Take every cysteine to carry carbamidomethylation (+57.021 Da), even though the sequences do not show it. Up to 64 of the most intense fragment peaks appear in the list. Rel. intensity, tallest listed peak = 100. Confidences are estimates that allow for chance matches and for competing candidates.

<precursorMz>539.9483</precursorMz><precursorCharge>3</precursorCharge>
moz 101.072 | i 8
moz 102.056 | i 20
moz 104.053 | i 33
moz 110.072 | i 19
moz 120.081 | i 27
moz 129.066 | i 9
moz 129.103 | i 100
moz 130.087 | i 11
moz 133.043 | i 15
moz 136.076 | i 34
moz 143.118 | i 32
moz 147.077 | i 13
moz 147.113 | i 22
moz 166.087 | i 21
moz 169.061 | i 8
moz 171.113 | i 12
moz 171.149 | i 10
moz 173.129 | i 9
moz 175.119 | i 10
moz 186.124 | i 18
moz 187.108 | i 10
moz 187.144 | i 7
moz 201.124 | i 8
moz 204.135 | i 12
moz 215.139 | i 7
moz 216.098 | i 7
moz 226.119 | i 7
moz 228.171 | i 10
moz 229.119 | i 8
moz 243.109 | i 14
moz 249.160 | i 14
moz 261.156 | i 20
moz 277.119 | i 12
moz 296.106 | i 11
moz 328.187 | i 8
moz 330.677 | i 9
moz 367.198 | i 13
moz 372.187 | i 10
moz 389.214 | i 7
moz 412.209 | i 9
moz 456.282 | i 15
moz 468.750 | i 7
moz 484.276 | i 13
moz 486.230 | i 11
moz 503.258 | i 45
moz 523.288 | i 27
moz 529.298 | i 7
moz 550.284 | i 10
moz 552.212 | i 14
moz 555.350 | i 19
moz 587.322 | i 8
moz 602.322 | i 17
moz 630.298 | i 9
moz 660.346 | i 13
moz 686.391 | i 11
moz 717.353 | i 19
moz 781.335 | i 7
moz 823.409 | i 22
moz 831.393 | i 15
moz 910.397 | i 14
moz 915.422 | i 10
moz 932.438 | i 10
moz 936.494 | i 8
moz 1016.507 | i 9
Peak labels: 129.103 [y1-H2O+], 503.258 [y4+], 104.053 [M immonium], 147.113 [y1+], 261.156 [y2+], 555.350 [b5+], 717.353 [y6+], 602.322 [y5+], 456.282 [b4+], 831.393 [y7+], 686.391 [b6+], 486.230 [y4-NH3+], 130.087 [y1-NH3+], 372.187 [y3-NH3+], 915.422 [y8-NH3+], 228.171 [b2+], 932.438 [y8+], 1016.507 [b9+], 328.187 [int LDV], 101.072 [Q immonium], 389.214 [y3+]
Likeliest peptide: VKLDVMTNDVNQNK (secure)
Mods: none | Chemical formula: C67H116N20O24S | Theoretical neutral mass: 1616.8192 Da | Mass error: +2.4 ppm | Explained intensity: 42% | Bonds covered: 11 of 13 | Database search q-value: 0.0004 | Source protein: V-type proton ATPase subunit G (LOC116294531, A0A6P8HZH9) | Position in protein: 79-92 | Neutral mass: 1616.823 Da

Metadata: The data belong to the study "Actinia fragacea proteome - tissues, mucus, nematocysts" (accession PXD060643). Sampled organism(s): Actinia fragacea. Proteins were subjected to digestion with trypsin. The peptide ions were fragmented by HCD; the mass spectrometer was Q Exactive HF.